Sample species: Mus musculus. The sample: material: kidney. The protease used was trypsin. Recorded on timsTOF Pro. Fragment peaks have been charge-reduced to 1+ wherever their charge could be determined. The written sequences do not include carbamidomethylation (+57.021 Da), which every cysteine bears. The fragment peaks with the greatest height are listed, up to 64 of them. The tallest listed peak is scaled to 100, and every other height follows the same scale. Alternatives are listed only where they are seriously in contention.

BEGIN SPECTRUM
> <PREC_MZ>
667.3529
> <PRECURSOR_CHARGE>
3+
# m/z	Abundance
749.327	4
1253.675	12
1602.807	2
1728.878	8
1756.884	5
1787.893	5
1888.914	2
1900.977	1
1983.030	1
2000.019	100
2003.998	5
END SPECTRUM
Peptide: VLGQPHHELDSK(+86.04)TIDPK
Est. probability: 30%
Assignments: 1602.807 is y13, 1787.893 is y15 +GQ, 1900.977 is y16 +L, 1756.884 is b15